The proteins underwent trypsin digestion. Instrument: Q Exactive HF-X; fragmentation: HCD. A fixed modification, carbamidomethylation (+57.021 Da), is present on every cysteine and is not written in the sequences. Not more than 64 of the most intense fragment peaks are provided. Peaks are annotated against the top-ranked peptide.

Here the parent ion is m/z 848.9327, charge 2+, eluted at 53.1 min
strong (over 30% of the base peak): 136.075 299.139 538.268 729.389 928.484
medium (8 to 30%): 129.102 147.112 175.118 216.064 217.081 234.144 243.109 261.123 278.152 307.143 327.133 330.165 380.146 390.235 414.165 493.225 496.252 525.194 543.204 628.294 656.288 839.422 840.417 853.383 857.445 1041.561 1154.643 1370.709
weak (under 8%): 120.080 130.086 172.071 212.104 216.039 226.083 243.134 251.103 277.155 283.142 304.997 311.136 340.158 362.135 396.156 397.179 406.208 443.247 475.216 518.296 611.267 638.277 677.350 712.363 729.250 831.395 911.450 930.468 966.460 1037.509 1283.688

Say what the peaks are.
y1 +K = 147.112, y2 +S = 234.144, y4 +GV = 390.235, y5 +Q = 518.296, y7 +PN = 729.389, y8 +Q = 857.445, y9 +A = 928.484, y10 +I = 1041.561, y11 +L = 1154.643, y12 +E = 1283.688, y13 +S = 1370.709, b2 +YY = 327.133, b3 +S = 414.165, b4 +E = 543.204, b5 +L = 656.288, b7 +IA = 840.417, y1-H2O = 129.102, y1-NH3 = 130.086, y7-NH3 = 712.363, y8-H2O = 839.422, y9-NH3 = 911.450, y13-NH3²⁺ = 677.350, b3-H2O = 396.156, b4-H2O = 525.194, b5-H2O = 638.277, a2 = 299.139, a5 = 628.294, internal-PN = 212.104, internal-SE = 217.081, internal-NQ = 243.109, internal-EL = 243.134, internal-YS = 251.103, internal-SEL = 330.165, internal-QPN = 340.158, internal-YSE-H2O = 362.135, internal-YSE = 380.146, internal-PNQG = 397.179, internal-SELI = 443.247, internal-YSEL = 493.225, internal-PNQGV = 496.252, Imm-Y = 136.075

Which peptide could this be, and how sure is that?
YYSELIAQPNQGVSK (prob. 99%)

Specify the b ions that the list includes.
b2, b3, b4, b5 and b7.

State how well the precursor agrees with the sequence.
Using the theoretical m/z of 848.9307, one obtains an error of +2.4 ppm.

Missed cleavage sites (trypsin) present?
None.